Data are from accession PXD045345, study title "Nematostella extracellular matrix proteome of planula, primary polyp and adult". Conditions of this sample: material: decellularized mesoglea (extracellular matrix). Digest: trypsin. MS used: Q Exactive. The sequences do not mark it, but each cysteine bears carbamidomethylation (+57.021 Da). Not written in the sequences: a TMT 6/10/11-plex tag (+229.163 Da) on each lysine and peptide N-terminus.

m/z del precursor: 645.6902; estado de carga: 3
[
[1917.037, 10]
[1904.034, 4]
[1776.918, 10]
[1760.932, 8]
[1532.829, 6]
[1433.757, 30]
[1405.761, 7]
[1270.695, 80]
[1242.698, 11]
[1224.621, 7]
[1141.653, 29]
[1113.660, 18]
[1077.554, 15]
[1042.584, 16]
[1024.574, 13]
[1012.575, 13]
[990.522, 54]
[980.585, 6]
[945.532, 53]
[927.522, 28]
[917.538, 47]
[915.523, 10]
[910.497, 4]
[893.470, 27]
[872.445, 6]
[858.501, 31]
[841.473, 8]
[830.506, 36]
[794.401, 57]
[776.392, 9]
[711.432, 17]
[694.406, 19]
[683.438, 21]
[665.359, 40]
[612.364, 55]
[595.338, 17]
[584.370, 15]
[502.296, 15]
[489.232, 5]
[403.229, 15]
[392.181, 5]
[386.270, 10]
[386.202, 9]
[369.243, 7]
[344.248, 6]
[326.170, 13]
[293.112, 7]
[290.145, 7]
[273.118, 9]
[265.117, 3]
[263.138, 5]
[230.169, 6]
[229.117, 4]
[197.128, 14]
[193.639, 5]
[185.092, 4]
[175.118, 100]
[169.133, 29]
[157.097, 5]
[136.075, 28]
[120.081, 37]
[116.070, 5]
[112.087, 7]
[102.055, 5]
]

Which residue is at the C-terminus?
R (arginine).

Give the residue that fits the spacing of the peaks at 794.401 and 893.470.
Spacing 99.069 -> valine (V), residue mass 99.068.

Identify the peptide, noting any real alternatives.
RPEVFSPVEYVLDR
Assignment confidence: very high
Other candidates: none

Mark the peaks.
175.118 y(1), 1270.695 b(9), 794.401 y(6), 612.364 b(3), 990.522 y(8), 945.532 b(6), 917.538 a(6), 665.359 y(5), 120.081 imm(F), 830.506 a(5), 858.501 b(5), 1433.757 b(10), 169.133 int. PV-CO, 1141.653 b(8), 136.075 imm(Y), 927.522 b(6)-H2O, 893.470 y(7), 683.438 a(4), 694.406 b(4)-NH3, 1113.660 a(8), 595.338 b(3)-NH3, 711.432 b(4), 1042.584 b(7), 1077.554 y(9), 502.296 y(4), 584.370 a(3), 403.229 y(3), 197.128 int. PV, 1024.574 b(7)-H2O, 326.170 int. PEV, 1242.698 a(9), 386.270 b(1), 386.202 y(3)-NH3, 776.392 y(6)-H2O, 273.118 y(2)-NH3, 841.473 b(5)-NH3, 1760.932 b(13), 1224.621 y(10), 112.087 imm(R-NH3), 1405.761 a(10), 293.112 int. EY, 290.145 y(2), 1532.829 b(11), 230.169 intact tag, 489.232 int. PVEY, 193.639 b(1)++, 392.181 int. VEY, 157.097 int. SP-CO, 263.138 int. YV, 102.055 imm(E), 229.117 int. EV, 185.092 int. SP, 265.117 int. EY-CO

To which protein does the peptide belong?
Uncharacterized protein (NEMVEDRAFT_v1g241555, A7RYG2), residues 664 to 677.

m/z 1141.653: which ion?
Ion b(8) is the peak at m/z 1141.653: the first 8 residues (RPEVFSPV), charge 1+.